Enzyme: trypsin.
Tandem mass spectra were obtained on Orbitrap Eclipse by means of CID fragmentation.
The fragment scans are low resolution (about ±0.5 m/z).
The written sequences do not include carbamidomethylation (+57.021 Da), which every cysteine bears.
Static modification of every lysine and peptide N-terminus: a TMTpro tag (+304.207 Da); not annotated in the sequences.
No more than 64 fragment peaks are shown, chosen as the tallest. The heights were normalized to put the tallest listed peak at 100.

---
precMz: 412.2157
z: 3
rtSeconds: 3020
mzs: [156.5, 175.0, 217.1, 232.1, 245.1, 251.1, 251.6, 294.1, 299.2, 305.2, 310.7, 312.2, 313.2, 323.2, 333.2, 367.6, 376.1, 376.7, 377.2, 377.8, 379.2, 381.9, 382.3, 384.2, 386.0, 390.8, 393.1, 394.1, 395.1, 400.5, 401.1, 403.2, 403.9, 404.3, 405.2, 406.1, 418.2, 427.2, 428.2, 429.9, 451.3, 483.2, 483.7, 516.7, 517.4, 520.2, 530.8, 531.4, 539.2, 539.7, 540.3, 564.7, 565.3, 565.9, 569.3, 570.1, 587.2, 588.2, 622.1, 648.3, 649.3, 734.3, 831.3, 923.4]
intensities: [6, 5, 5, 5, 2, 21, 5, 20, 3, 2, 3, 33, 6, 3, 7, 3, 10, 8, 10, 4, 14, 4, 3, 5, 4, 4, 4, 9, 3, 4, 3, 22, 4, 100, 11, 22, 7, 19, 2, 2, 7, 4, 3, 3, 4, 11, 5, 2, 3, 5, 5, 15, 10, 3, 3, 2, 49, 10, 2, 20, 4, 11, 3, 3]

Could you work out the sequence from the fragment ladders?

Given a precursor m/z of 412.2157 and a charge of 3+, the neutral mass equals 1233.625 Da.

y series, C-terminal end first, starting from the mass of water plus a proton (19.018):
y2 312.2: +293.2 = possibly H + R (order not shown)
y3 427.2: +115.0 = D
y4 587.2: +160.0 = C(+57.02)
y5 734.3: +147.1 = F
y6 831.3: +97.0 = P
Interval from the last y ion to the full peptide (MH+): 403.3 = V with the terminal +304.21

Stepping through the b ions from the N-terminus, beginning from a proton (1.007):
b1 404.3: +403.3 = V with the terminal +304.21
b3 648.3: +244.0 = possibly D + E, or F + P, or L/I + M, or M(+15.99) + P (order not shown)
b5 923.4: +275.1 = possibly C(+57.02) + D, or F + Q, or M(+15.99) + Q (order not shown)
Going from the last b ion to the whole peptide (MH+ minus water): 293.2 = possibly H + R (order not shown)

From these steps alone: VPFCD<gap 293.2>.

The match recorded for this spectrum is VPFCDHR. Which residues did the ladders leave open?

HR weighs 293.160, for the gap of 293.2.
The whole peptide comes to 1233.625 Da, against 1233.625 measured.

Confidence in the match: 0.99
Peaks accounted for: 312.2 y2, 427.2 y3, 587.2 y4, 294.1 y4(2+), 734.3 y5, 831.3 y6, 404.3 b1, 251.1 b2(2+), 648.3 b3, 923.4 b5, 530.8 b6(2+), 569.3 y4-H2O, 406.1 p-H2O(3+), 405.2 b1+i, 428.2 y3+i, 588.2 y4+i, 649.3 b3+i